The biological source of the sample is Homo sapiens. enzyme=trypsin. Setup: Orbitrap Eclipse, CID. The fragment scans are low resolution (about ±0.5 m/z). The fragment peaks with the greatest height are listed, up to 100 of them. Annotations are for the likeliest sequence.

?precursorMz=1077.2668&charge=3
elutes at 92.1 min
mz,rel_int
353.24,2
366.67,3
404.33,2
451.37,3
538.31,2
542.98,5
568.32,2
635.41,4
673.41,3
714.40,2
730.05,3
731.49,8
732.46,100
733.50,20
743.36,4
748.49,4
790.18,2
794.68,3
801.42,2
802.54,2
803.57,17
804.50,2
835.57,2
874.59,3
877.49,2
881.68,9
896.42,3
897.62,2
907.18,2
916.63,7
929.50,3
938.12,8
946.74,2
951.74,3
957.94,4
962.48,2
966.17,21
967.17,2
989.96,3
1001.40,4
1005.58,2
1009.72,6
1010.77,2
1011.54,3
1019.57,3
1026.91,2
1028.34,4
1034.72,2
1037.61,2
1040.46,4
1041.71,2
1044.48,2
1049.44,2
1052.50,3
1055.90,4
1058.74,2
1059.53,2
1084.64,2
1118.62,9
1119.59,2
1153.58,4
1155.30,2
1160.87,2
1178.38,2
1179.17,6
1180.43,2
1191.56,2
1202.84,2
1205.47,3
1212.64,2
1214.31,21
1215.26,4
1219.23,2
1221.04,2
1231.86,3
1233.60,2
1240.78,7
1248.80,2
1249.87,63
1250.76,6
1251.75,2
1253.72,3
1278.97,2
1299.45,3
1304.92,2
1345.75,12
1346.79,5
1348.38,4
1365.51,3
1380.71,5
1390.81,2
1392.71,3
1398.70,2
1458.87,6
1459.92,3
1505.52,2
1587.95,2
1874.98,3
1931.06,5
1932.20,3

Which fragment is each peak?
451.37 → y1
538.31 → y2
635.41 → y3
732.46 → y4
803.57 → y5
874.59 → y6
1084.64 → y8
542.98 → y8^2+
404.33 → b1
748.49 → b5
877.49 → b6
1005.58 → b7
1118.62 → b8
1345.75 → b10
1458.87 → b11
1587.95 → b12
916.63 → b14^2+
1931.06 → b15
966.17 → b15^2+
1009.72 → b16^2+
1214.31 → b20^2+
1249.87 → b21^2+
733.50 → y4 M+1
804.50 → y5 M+1
1119.59 → b8 M+1
1459.92 → b11 M+1
1932.20 → b15 M+1

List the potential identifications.
(tmtpro)-VASSVEQLNIIEDEVSQPLAAPPSK(tmtpro) 0.99

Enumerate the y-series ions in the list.
y1, y2, y3, y4, y5, y6 and y8.